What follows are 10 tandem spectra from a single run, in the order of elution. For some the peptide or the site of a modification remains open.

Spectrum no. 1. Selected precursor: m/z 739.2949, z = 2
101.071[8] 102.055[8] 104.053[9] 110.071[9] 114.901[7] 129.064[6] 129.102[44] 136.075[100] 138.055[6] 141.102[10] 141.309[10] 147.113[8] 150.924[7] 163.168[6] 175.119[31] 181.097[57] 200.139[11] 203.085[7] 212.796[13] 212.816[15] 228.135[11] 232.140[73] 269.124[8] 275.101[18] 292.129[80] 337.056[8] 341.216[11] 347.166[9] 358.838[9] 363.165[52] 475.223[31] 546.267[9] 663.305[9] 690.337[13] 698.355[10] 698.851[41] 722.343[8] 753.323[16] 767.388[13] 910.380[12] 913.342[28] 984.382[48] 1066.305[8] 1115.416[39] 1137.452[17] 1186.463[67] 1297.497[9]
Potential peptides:
1. YQAMAC[+57.0215]YDQN[+0.9840]GR (high, 99%)
Matched peaks:
101.071[8][Q immonium] 102.055[8][?] 104.053[9][M immonium] 110.071[9][?] 114.901[7][?] 129.064[6][?] 129.102[44][?] 136.075[100][Y immonium] 138.055[6][?] 141.102[10][?] 141.309[10][?] 147.113[8][?] 150.924[7][?] 163.168[6][?] 175.119[31][y1] 181.097[57][?] 200.139[11][?] 203.085[7][internal AM] 212.796[13][?] 212.816[15][?] 228.135[11][?] 232.140[73][y2] 269.124[8][?] 275.101[18][b2-NH3] 292.129[80][b2] 337.056[8][?] 341.216[11][?] 347.166[9][y3] 358.838[9][?] 363.165[52][b3] 475.223[31][y4] 546.267[9][?] 663.305[9][?] 690.337[13][?] 698.355[10][?] 698.851[41][?] 722.343[8][?] 753.323[16][y6] 767.388[13][?] 910.380[12][?] 913.342[28][y7] 984.382[48][y8] 1066.305[8][?] 1115.416[39][y9] 1137.452[17][?] 1186.463[67][y10] 1297.497[9][y11-NH3]

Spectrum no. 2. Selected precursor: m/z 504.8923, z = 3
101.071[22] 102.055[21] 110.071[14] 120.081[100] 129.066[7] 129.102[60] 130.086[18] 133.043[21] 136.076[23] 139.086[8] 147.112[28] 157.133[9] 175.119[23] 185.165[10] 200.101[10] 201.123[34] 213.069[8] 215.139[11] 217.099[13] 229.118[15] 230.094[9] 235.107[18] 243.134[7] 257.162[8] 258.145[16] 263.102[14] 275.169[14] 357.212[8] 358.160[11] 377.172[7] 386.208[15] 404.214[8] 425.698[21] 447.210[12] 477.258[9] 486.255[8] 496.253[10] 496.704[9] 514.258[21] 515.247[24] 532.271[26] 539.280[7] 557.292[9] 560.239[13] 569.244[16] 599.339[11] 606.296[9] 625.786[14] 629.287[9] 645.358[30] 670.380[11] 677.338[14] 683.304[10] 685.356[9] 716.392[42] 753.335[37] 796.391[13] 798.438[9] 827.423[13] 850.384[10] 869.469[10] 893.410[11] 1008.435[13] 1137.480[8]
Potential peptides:
1. FDIEDSEAEC[+71.0371]RK (medium, 70%)
2. anything else (very low, 30%)
Matched peaks:
101.071[22][?] 102.055[21][E immonium] 110.071[14][?] 120.081[100][F immonium] 129.066[7][?] 129.102[60][y1-H2O] 130.086[18][y1-NH3] 133.043[21][?] 136.076[23][?] 139.086[8][?] 147.112[28][y1] 157.133[9][?] 175.119[23][?] 185.165[10][?] 200.101[10][?] 201.123[34][?] 213.069[8][?] 215.139[11][?] 217.099[13][?] 229.118[15][?] 230.094[9][?] 235.107[18][a2] 243.134[7][?] 257.162[8][?] 258.145[16][?] 263.102[14][b2] 275.169[14][?] 357.212[8][?] 358.160[11][internal DIE] 377.172[7][?] 386.208[15][?] 404.214[8][?] 425.698[21][?] 447.210[12][y7^2] 477.258[9][y3] 486.255[8][?] 496.253[10][?] 496.704[9][?] 514.258[21][?] 515.247[24][?] 532.271[26][?] 539.280[7][?] 557.292[9][?] 560.239[13][y9-H2O^2] 569.244[16][y9^2] 599.339[11][?] 606.296[9][y4] 625.786[14][y10^2] 629.287[9][?] 645.358[30][?] 670.380[11][?] 677.338[14][y5] 683.304[10][y11^2] 685.356[9][?] 716.392[42][?] 753.335[37][?] 796.391[13][?] 798.438[9][?] 827.423[13][?] 850.384[10][?] 869.469[10][?] 893.410[11][y7] 1008.435[13][y8] 1137.480[8][y9]

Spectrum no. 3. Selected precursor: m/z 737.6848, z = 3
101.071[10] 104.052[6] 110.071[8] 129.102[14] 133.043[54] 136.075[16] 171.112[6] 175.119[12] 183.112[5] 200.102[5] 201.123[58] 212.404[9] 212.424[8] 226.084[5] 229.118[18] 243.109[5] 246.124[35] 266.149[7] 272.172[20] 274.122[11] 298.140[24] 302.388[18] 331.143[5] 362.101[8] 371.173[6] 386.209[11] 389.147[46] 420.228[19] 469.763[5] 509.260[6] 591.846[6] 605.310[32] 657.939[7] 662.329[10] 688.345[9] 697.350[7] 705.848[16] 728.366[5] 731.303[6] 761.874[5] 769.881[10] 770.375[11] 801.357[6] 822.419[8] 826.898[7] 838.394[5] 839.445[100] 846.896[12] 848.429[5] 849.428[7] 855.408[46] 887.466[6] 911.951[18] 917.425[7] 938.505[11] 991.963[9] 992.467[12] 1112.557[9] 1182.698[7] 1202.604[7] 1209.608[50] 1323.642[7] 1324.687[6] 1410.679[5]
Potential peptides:
1. DIC[+57.0215]IGNQSNPC[+71.0371]VPNNKNPR (fairly high, 90%)
Matched peaks:
101.071[10][Q immonium] 104.052[6][?] 110.071[8][?] 129.102[14][?] 133.043[54][C(cam) immonium] 136.075[16][?] 171.112[6][internal IG] 175.119[12][y1] 183.112[5][?] 200.102[5][?] 201.123[58][a2] 212.404[9][?] 212.424[8][?] 226.084[5][?] 229.118[18][b2] 243.109[5][internal NQ] 246.124[35][internal IC[+57.0215]-CO] 266.149[7][?] 272.172[20][y2] 274.122[11][internal IC[+57.0215]] 298.140[24][?] 302.388[18][?] 331.143[5][internal C[+57.0215]IG] 362.101[8][?] 371.173[6][internal PC[+71.0371]V] 386.209[11][y3] 389.147[46][b3] 420.228[19][y7^2] 469.763[5][y8^2] 509.260[6][?] 591.846[6][?] 605.310[32][y10^2] 657.939[7][?] 662.329[10][y11^2] 688.345[9][?] 697.350[7][?] 705.848[16][y12^2] 728.366[5][?] 731.303[6][?] 761.874[5][?] 769.881[10][y13^2] 770.375[11][y13^2+i] 801.357[6][b7] 822.419[8][y7-NH3] 826.898[7][y14^2] 838.394[5][?] 839.445[100][y7] 846.896[12][y15-NH3^2] 848.429[5][?] 849.428[7][?] 855.408[46][y15^2] 887.466[6][?] 911.951[18][y16^2] 917.425[7][?] 938.505[11][y8] 991.963[9][y17^2] 992.467[12][y17^2+i] 1112.557[9][y9] 1182.698[7][?] 1202.604[7][?] 1209.608[50][y10] 1323.642[7][y11] 1324.687[6][?] 1410.679[5][y12]

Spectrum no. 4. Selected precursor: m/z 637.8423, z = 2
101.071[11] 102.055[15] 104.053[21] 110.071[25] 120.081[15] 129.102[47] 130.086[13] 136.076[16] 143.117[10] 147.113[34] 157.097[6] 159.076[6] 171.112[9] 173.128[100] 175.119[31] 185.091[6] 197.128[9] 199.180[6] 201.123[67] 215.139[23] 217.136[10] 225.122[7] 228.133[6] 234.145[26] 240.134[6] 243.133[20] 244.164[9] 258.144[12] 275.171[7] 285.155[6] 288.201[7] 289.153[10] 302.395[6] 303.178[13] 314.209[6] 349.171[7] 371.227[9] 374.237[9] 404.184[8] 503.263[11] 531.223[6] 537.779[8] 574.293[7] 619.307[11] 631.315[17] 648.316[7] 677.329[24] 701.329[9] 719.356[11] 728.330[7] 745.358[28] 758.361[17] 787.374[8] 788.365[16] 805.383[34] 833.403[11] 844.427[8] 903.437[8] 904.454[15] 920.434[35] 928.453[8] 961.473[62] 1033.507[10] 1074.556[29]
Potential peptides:
1. SILGVQC[+71.0371]EVQK (medium, 75%)
2. anything else (very low, 25%)
Matched peaks:
101.071[11][Q immonium] 102.055[15][E immonium] 104.053[21][?] 110.071[25][?] 120.081[15][?] 129.102[47][y1-H2O] 130.086[13][y1-NH3] 136.076[16][?] 143.117[10][internal LG-CO] 147.113[34][y1] 157.097[6][internal GV] 159.076[6][?] 171.112[9][internal LG] 173.128[100][a2] 175.119[31][?] 185.091[6][?] 197.128[9][?] 199.180[6][?] 201.123[67][b2] 215.139[23][?] 217.136[10][?] 225.122[7][?] 228.133[6][internal VQ] 234.145[26][?] 240.134[6][?] 243.133[20][?] 244.164[9][?] 258.144[12][y2-NH3] 275.171[7][y2] 285.155[6][internal GVQ] 288.201[7][?] 289.153[10][?] 302.395[6][?] 303.178[13][?] 314.209[6][b3] 349.171[7][?] 371.227[9][b4] 374.237[9][y3] 404.184[8][?] 503.263[11][?] 531.223[6][internal VQC[+71.0371]E] 537.779[8][y9^2] 574.293[7][?] 619.307[11][?] 631.315[17][?] 648.316[7][?] 677.329[24][y5] 701.329[9][?] 719.356[11][?] 728.330[7][?] 745.358[28][?] 758.361[17][?] 787.374[8][y6-H2O] 788.365[16][y6-NH3] 805.383[34][y6] 833.403[11][?] 844.427[8][?] 903.437[8][?] 904.454[15][y7] 920.434[35][?] 928.453[8][?] 961.473[62][y8] 1033.507[10][?] 1074.556[29][y9]

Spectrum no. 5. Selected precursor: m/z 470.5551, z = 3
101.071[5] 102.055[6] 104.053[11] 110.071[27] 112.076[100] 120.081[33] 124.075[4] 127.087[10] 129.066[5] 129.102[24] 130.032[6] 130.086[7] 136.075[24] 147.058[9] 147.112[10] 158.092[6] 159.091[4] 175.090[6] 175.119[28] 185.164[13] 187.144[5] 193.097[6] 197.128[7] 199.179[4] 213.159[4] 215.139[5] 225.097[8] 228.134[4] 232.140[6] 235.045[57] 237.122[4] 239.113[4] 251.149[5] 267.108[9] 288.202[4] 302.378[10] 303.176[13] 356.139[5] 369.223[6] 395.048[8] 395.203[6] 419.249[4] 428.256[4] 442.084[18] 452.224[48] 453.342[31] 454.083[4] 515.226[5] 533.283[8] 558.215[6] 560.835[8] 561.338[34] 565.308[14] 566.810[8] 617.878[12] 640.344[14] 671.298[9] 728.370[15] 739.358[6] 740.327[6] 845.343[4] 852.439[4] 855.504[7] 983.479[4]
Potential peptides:
1. AMSHMLC[+71.0371]IGYGR (fairly high, 90%)
Matched peaks:
101.071[5][?] 102.055[6][?] 104.053[11][M immonium] 110.071[27][H immonium] 112.076[100][?] 120.081[33][?] 124.075[4][?] 127.087[10][?] 129.066[5][?] 129.102[24][?] 130.032[6][?] 130.086[7][?] 136.075[24][Y immonium] 147.058[9][?] 147.112[10][?] 158.092[6][y1-NH3] 159.091[4][?] 175.090[6][a2] 175.119[28][y1] 185.164[13][?] 187.144[5][?] 193.097[6][?] 197.128[7][?] 199.179[4][?] 213.159[4][?] 215.139[5][?] 225.097[8][?] 228.134[4][?] 232.140[6][y2] 235.045[57][?] 237.122[4][?] 239.113[4][?] 251.149[5][?] 267.108[9][?] 288.202[4][?] 302.378[10][?] 303.176[13][?] 356.139[5][internal MSH] 369.223[6][?] 395.048[8][?] 395.203[6][y3] 419.249[4][?] 428.256[4][?] 442.084[18][?] 452.224[48][y4] 453.342[31][?] 454.083[4][?] 515.226[5][?] 533.283[8][?] 558.215[6][b5] 560.835[8][?] 561.338[34][?] 565.308[14][y5] 566.810[8][?] 617.878[12][?] 640.344[14][?] 671.298[9][b6] 728.370[15][?] 739.358[6][y6] 740.327[6][?] 845.343[4][b7] 852.439[4][y7] 855.504[7][?] 983.479[4][y8]

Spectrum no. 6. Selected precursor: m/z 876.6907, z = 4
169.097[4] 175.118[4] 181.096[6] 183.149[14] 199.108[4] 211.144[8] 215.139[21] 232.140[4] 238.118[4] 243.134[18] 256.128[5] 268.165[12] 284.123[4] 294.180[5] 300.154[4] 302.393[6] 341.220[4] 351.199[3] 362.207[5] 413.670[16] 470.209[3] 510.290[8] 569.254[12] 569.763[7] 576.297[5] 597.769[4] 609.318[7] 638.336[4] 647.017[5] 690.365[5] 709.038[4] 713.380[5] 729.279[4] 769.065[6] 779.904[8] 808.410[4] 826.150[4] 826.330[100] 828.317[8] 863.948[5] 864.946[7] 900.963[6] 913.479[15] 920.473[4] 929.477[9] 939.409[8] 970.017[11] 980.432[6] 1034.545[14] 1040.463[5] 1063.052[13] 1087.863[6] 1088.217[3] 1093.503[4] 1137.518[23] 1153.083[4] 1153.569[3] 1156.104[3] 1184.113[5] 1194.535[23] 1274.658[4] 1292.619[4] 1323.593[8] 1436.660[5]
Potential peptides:
1. LEPLGPGGVSGRPGKDPGEPAVLEGPTLPC[+57.0215]C[+71.0371]YGR (low, 40%)
2. anything else (low, 60%)
Matched peaks:
169.097[4][internal PA] 175.118[4][y1] 181.096[6][internal PT-H2O] 183.149[14][internal PL-CO] 199.108[4][internal PT] 211.144[8][internal PL] 215.139[21][a2] 232.140[4][y2] 238.118[4][internal GPT-H2O] 243.134[18][b2] 256.128[5][internal GPT] 268.165[12][internal PLG] 284.123[4][internal PGE] 294.180[5][?] 300.154[4][internal LEG] 302.393[6][?] 341.220[4][?] 351.199[3][?] 362.207[5][?] 413.670[16][y6^2] 470.209[3][y7^2] 510.290[8][b5] 569.254[12][y4] 569.763[7][?] 576.297[5][?] 597.769[4][y10^2] 609.318[7][?] 638.336[4][?] 647.017[5][?] 690.365[5][?] 709.038[4][?] 713.380[5][?] 729.279[4][y5] 769.065[6][?] 779.904[8][?] 808.410[4][?] 826.150[4][?] 826.330[100][y6] 828.317[8][?] 863.948[5][?] 864.946[7][?] 900.963[6][b19^2] 913.479[15][?] 920.473[4][?] 929.477[9][?] 939.409[8][y7] 970.017[11][?] 980.432[6][?] 1034.545[14][b22^2] 1040.463[5][y8] 1063.052[13][?] 1087.863[6][y32^3] 1088.217[3][?] 1093.503[4][?] 1137.518[23][y9] 1153.083[4][?] 1153.569[3][?] 1156.104[3][?] 1184.113[5][b25^2] 1194.535[23][y10] 1274.658[4][b14] 1292.619[4][?] 1323.593[8][y11] 1436.660[5][y12]

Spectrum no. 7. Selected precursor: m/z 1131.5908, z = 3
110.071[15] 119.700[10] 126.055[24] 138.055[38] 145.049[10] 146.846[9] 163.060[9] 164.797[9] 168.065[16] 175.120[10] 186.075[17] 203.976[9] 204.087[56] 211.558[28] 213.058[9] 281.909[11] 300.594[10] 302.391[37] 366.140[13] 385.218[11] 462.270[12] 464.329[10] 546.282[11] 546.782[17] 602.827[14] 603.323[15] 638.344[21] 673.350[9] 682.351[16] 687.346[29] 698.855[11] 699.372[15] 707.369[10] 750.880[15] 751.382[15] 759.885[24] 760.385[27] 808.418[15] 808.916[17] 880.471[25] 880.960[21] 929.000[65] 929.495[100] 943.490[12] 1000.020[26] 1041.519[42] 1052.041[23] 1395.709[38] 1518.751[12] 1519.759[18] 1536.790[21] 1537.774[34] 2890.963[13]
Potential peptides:
1. RLN[+0.9840]NLSPASHLASSSPPPGLPSGLPSGLPSGSPSR (medium, 75%)
2. RLNN[+0.9840]LSPASHLASSSPPPGLPSGLPSGLPSGSPSR (very low, 10%)
3. anything else (very low, 15%)
The fragments leave the site open.
Matched peaks, assuming the first:
110.071[15][H immonium] 119.700[10][?] 126.055[24][?] 138.055[38][?] 145.049[10][?] 146.846[9][?] 163.060[9][?] 164.797[9][?] 168.065[16][?] 175.120[10][y1] 186.075[17][?] 203.976[9][?] 204.087[56][?] 211.558[28][?] 213.058[9][?] 281.909[11][?] 300.594[10][?] 302.391[37][?] 366.140[13][?] 385.218[11][b3] 462.270[12][internal PPPGL] 464.329[10][?] 546.282[11][b10^2] 546.782[17][?] 602.827[14][b11^2] 603.323[15][b11^2+i] 638.344[21][b12^2] 673.350[9][b13-NH3^2] 682.351[16][b6-NH3] 687.346[29][y7] 698.855[11][?] 699.372[15][b6] 707.369[10][?] 750.880[15][?] 751.382[15][?] 759.885[24][b15-H2O^2] 760.385[27][b15-NH3^2] 808.418[15][b16-H2O^2] 808.916[17][b16-NH3^2] 880.471[25][y19^2] 880.960[21][y19^2+i] 929.000[65][y20^2] 929.495[100][y20^2+i] 943.490[12][?] 1000.020[26][?] 1041.519[42][y11] 1052.041[23][?] 1395.709[38][y15] 1518.751[12][b15-H2O] 1519.759[18][b15-NH3] 1536.790[21][b15] 1537.774[34][b15+i] 2890.963[13][?]

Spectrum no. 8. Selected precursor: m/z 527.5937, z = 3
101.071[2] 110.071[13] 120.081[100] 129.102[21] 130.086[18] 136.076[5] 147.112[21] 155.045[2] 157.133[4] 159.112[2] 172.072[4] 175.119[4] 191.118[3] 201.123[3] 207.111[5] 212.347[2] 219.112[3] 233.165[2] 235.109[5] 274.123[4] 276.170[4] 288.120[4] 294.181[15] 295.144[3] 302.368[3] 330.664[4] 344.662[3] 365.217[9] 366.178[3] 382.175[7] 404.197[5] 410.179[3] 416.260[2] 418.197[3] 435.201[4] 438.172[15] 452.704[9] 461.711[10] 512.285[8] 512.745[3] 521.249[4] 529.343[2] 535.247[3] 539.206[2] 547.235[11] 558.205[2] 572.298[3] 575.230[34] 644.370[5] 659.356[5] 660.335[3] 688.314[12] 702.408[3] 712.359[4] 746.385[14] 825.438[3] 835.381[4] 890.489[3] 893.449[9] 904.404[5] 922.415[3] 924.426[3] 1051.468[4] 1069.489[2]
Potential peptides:
1. [+27.9949]-SGQHHIFSFFAFK (fairly high, 85%)
2. anything else (very low, 15%)
Matched peaks:
101.071[2][Q immonium] 110.071[13][H immonium] 120.081[100][F immonium] 129.102[21][y1-H2O] 130.086[18][y1-NH3] 136.076[5][?] 147.112[21][y1] 155.045[2][b2-H2O] 157.133[4][?] 159.112[2][?] 172.072[4][?] 175.119[4][?] 191.118[3][internal FA-CO] 201.123[3][?] 207.111[5][internal FS-CO] 212.347[2][?] 219.112[3][internal FA] 233.165[2][?] 235.109[5][internal FS] 274.123[4][?] 276.170[4][y2-H2O] 288.120[4][b5^2] 294.181[15][y2] 295.144[3][internal FF] 302.368[3][?] 330.664[4][?] 344.662[3][b6^2] 365.217[9][y3] 366.178[3][internal FFA] 382.175[7][internal FSF] 404.197[5][?] 410.179[3][a4] 416.260[2][?] 418.197[3][b7^2] 435.201[4][?] 438.172[15][b4] 452.704[9][b8-H2O^2] 461.711[10][b8^2] 512.285[8][y4] 512.745[3][?] 521.249[4][?] 529.343[2][?] 535.247[3][b9^2] 539.206[2][?] 547.235[11][a5] 558.205[2][b5-NH3] 572.298[3][y9^2] 575.230[34][b5] 644.370[5][?] 659.356[5][y5] 660.335[3][?] 688.314[12][b6] 702.408[3][?] 712.359[4][?] 746.385[14][y6] 825.438[3][?] 835.381[4][b7] 890.489[3][?] 893.449[9][y7] 904.404[5][b8-H2O] 922.415[3][b8] 924.426[3][?] 1051.468[4][b9-H2O] 1069.489[2][b9]

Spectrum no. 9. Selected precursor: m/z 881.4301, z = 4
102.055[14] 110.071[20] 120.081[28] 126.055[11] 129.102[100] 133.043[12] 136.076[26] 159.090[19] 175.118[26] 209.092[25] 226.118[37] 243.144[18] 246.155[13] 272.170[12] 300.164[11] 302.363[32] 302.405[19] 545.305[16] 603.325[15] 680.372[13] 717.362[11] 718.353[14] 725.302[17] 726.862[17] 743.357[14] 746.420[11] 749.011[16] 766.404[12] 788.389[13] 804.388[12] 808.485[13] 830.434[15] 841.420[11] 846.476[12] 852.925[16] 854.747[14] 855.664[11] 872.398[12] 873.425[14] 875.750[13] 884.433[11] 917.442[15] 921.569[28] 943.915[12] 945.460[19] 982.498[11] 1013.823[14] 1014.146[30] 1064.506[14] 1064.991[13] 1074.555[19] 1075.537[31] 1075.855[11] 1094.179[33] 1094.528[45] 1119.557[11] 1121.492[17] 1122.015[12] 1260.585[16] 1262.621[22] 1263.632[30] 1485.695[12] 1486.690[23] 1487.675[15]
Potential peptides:
1. NKGPSPVSSEGIKDFFSMKPEWEN[+0.9840]LNQSNVR (medium, 80%)
2. NKGPSPVSSEGIKDFFSMKPEWENLN[+0.9840]QSNVR (very low, 10%)
The fragments leave the site open.
Matched peaks, assuming the first:
102.055[14][E immonium] 110.071[20][?] 120.081[28][F immonium] 126.055[11][?] 129.102[100][?] 133.043[12][?] 136.076[26][?] 159.090[19][W immonium] 175.118[26][y1] 209.092[25][?] 226.118[37][b2-NH3] 243.144[18][b2] 246.155[13][?] 272.170[12][a3] 300.164[11][b3] 302.363[32][?] 302.405[19][?] 545.305[16][?] 603.325[15][y5] 680.372[13][b7] 717.362[11][y6] 718.353[14][?] 725.302[17][?] 726.862[17][?] 743.357[14][?] 746.420[11][?] 749.011[16][?] 766.404[12][?] 788.389[13][?] 804.388[12][?] 808.485[13][?] 830.434[15][y7] 841.420[11][?] 846.476[12][?] 852.925[16][y30^4] 854.747[14][?] 855.664[11][?] 872.398[12][?] 873.425[14][y14^2] 875.750[13][?] 884.433[11][?] 917.442[15][?] 921.569[28][?] 943.915[12][?] 945.460[19][y8] 982.498[11][?] 1013.823[14][y26^3] 1014.146[30][y26^3+i] 1064.506[14][?] 1064.991[13][?] 1074.555[19][?] 1075.537[31][?] 1075.855[11][?] 1094.179[33][y29^3] 1094.528[45][y29^3+i] 1119.557[11][?] 1121.492[17][y18^2] 1122.015[12][?] 1260.585[16][y10] 1262.621[22][?] 1263.632[30][b13-H2O] 1485.695[12][?] 1486.690[23][y12] 1487.675[15][y12+i]

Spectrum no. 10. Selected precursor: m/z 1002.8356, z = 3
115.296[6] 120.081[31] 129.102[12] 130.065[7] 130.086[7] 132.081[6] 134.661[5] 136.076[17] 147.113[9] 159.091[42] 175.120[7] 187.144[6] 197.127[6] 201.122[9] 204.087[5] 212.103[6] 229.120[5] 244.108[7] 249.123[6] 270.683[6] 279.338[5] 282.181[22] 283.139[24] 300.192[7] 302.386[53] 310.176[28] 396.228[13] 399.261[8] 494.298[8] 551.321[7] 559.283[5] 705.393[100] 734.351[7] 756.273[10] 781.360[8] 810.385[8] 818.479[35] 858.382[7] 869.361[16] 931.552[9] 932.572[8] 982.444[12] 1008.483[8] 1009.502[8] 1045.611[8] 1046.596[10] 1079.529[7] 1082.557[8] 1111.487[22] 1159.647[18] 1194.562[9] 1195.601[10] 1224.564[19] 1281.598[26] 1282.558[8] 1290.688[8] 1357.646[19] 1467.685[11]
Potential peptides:
1. SDDTAEHLLELGWFTMNNLLPNAIYK isolated at M+1 (fairly high, 90%)
Matched peaks:
115.296[6][?] 120.081[31][F immonium] 129.102[12][y1-H2O] 130.065[7][?] 130.086[7][y1-NH3] 132.081[6][?] 134.661[5][?] 136.076[17][Y immonium] 147.113[9][y1] 159.091[42][W immonium] 175.120[7][?] 187.144[6][?] 197.127[6][?] 201.122[9][?] 204.087[5][?] 212.103[6][internal PN] 229.120[5][?] 244.108[7][internal GW] 249.123[6][internal FT] 270.683[6][?] 279.338[5][?] 282.181[22][?] 283.139[24][internal PNA] 300.192[7][?] 302.386[53][?] 310.176[28][y2] 396.228[13][internal LPNA] 399.261[8][?] 494.298[8][y4] 551.321[7][?] 559.283[5][internal PNAIY] 705.393[100][y6] 734.351[7][b13^2] 756.273[10][b7] 781.360[8][?] 810.385[8][?] 818.479[35][y7] 858.382[7][?] 869.361[16][b8] 931.552[9][y8] 932.572[8][?] 982.444[12][b9] 1008.483[8][?] 1009.502[8][?] 1045.611[8][y9] 1046.596[10][?] 1079.529[7][?] 1082.557[8][?] 1111.487[22][b10] 1159.647[18][y10] 1194.562[9][?] 1195.601[10][?] 1224.564[19][b11] 1281.598[26][b12] 1282.558[8][?] 1290.688[8][y11] 1357.646[19][?] 1467.685[11][b13]

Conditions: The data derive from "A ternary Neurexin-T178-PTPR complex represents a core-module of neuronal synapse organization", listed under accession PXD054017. Organisms in this study: Mus musculus and Rattus norvegicus. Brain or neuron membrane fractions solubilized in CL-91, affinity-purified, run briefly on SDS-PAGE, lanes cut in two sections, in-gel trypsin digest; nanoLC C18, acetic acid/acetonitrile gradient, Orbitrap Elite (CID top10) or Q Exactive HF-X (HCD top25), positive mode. Recorded for this sample: material: brain membrane fraction; treatment: none (input membranes); method: Q Exactive HF-X, HCD top25. enzyme=trypsin. Frag. method: HCD.